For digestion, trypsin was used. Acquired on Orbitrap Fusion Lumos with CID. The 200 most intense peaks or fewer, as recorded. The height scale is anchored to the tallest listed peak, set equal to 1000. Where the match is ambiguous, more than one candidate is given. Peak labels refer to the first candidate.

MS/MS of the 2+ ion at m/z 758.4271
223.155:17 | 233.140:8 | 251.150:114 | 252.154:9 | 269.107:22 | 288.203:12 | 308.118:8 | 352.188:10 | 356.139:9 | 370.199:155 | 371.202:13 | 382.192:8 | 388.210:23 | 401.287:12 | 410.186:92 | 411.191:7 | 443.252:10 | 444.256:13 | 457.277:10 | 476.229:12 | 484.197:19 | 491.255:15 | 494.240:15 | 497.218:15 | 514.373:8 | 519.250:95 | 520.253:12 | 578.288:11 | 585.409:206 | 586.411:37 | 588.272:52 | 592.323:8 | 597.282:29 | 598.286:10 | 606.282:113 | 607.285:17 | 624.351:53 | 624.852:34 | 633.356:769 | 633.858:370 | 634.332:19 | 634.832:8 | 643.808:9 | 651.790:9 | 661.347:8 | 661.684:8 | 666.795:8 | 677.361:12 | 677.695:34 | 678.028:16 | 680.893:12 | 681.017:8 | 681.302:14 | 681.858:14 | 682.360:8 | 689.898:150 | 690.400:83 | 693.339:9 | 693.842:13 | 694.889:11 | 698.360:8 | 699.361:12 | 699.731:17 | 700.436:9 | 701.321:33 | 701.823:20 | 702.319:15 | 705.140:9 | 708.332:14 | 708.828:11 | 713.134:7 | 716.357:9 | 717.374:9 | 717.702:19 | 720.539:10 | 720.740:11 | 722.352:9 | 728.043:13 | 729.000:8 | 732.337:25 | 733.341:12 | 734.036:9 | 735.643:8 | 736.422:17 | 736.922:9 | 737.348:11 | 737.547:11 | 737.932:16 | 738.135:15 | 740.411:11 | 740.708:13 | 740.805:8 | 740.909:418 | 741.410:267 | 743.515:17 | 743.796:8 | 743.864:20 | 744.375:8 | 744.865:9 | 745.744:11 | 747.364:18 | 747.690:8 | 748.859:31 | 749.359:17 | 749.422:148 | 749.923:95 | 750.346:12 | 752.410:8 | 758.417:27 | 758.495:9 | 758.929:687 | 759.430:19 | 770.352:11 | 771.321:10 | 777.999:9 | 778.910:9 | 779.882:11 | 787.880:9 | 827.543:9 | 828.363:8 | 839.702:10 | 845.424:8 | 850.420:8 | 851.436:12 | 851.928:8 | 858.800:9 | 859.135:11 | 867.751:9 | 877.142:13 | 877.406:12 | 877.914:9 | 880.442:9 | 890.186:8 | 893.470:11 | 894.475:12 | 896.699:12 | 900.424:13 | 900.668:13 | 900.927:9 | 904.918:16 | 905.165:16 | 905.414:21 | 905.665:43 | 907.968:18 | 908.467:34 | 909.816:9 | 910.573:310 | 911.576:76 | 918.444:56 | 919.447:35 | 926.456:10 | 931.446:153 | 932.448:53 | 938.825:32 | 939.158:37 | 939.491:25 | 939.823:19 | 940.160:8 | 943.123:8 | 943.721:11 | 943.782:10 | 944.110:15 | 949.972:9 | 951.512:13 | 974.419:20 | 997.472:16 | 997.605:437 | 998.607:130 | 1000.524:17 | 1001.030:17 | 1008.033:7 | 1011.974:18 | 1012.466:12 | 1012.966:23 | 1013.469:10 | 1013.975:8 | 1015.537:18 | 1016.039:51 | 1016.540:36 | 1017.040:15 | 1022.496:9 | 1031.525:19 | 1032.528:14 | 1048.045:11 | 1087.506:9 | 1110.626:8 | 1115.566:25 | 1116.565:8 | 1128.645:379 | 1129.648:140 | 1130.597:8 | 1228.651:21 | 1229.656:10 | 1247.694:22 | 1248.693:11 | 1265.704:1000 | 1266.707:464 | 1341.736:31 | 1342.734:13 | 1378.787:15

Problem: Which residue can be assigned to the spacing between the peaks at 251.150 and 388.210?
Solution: Here the gap is 137.060, a match for histidine (H) with its residue mass of 137.059.

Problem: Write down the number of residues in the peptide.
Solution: The peptide has 13 residues.

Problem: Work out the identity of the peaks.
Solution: 288.20 y2 +LR, 401.29 y3 +I, 514.37 y4 +L, 585.41 y5 +A, 700.44 y6 +D, 910.57 y8 +PL, 997.61 y9 +S, 1128.65 y10 +M, 1265.70 y11 +H, 633.36 y11^2+, 1378.79 y12 +I, 689.90 y12^2+, 251.15 b2 +HI, 388.21 b3 +H, 519.25 b4 +M, 606.28 b5 +S, 931.45 b8 +PLD, 1115.57 b10 +AL, 1228.65 b11 +I, 1341.74 b12 +L, 1110.63 y10-H2O, 1247.69 y11-H2O, 624.35 y11-H2O^2+, 680.89 y12-H2O^2+, 233.14 b2-H2O, 370.20 b3-H2O, 588.27 b5-H2O, 223.16 a2, 491.26 a4, 578.29 a5, 749.42 p-H2O^2+, 269.11 internal HM, 356.14 internal HMS, 382.19 internal IHM, 252.15 b2 isotope, 371.20 b3-H2O isotope, 520.25 b4 isotope, 586.41 y5 isotope, 607.29 b5 isotope, 624.85 y11-H2O^2+ isotope, 633.86 y11^2+ isotope, 690.40 y12^2+ isotope, 749.92 p-H2O^2+ isotope, 911.58 y8 isotope, 932.45 b8 isotope, 998.61 y9 isotope, 1116.57 b10 isotope, 1129.65 y10 isotope, 1229.66 b11 isotope, 1248.69 y11-H2O isotope, 1266.71 y11 isotope, 1342.73 b12 isotope

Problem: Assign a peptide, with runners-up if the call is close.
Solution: HIHMSPLDALILR (high, 99%)

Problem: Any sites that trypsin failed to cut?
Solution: Zero.

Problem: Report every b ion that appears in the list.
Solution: b2, b3, b4, b5, b8, b10, b11 and b12.

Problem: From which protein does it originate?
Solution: Phosphate propanoyltransferase (pduL, Q9XDN5, Salmonella typhimurium), residues 138 to 150 (shared; other genes: 17).